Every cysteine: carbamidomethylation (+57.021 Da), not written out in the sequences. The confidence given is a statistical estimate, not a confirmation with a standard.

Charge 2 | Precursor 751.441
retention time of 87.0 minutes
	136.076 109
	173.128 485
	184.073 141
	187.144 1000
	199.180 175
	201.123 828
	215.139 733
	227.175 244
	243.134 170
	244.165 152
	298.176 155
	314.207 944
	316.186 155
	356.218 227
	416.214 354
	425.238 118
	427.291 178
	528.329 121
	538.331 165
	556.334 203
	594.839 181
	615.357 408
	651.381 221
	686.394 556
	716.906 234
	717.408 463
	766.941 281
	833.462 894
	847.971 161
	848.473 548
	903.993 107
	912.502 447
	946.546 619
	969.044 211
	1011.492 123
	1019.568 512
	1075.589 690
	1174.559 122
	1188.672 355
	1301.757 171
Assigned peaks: 173.128 a2 | 199.180 int(IL-CO) | 201.123 b2 | 215.139 int(LE-CO) | 227.175 int(IL) | 243.134 int(LE) | 244.165 y2 | 314.207 b3 | 356.218 int(LLE) | 427.291 b4 | 528.329 y4 | 556.334 b5 | 594.839 y10++ | 615.357 y5 | 651.381 y11++ | 686.394 y6 | 833.462 y7 | 946.546 y8 | 1075.589 y9 | 1188.672 y10 | 1301.757 y11
Match: SILLELFASQRPK
Chance of being right: 99%
Formula: C69H116N18O19
Calculated monoisotopic mass: 1500.8664 Da
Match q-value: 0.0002
Stretches of unproven order: S1-I2, Q10-R11, P12-K13

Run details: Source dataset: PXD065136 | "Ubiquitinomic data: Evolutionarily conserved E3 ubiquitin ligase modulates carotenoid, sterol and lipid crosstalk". Sample: Phaffia rhodozyma. Digestion of the proteins employed trypsin. Fragmentation by HCD; spectra measured on Q Exactive HF-X.